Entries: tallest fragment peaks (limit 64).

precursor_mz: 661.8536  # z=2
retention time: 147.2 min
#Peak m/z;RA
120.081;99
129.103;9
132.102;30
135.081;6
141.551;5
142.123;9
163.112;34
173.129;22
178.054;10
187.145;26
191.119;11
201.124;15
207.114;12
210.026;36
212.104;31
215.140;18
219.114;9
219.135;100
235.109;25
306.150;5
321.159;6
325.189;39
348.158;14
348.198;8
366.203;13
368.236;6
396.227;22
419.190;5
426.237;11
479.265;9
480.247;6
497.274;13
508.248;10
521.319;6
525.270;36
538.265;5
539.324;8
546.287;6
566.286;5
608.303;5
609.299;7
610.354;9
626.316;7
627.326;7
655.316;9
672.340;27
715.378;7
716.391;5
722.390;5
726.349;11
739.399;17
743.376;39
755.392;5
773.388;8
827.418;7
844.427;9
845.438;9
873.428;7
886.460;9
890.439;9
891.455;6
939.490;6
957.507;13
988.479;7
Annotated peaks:
y1 132.102
y2 219.135
y3 366.203
b2 215.140
b4 426.237
b5 539.324
b6 610.354
b7 739.399
b8 886.460
b9 957.507
y2-H2O 201.124
y3-H2O 348.198
b9-H2O 939.490
a2 187.145
internal PNL 325.189
internal AEF 348.158
internal PNLA 396.227
internal PNLAE 525.270
internal PNLAEF 672.340
Imm-F 120.081
Best match: ITPNLAEFAFSL
Probability: 0.99
Also possible: -
PTMs: none | Formula: C63H95N13O18 | Precursor error: +0.6 ppm | Share of listed intensity explained: 53% | Bond coverage: 9 of 11 | Neutral mass: 1321.693 Da

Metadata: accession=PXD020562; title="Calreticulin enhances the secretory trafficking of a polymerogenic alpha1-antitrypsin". The sample is from Homo sapiens. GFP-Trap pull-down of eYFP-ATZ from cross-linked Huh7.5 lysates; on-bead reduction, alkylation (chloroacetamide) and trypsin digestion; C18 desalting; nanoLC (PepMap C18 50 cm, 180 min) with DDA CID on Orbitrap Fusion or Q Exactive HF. Experimental condition: strain: Huh7.5; material: hepatoma cells; treatment: transfected with eYFP-ATZ; extract: GFP-Trap pull-down of eYFP-ATZ. For digestion, trypsin was used. Fragment ions were generated by HCD.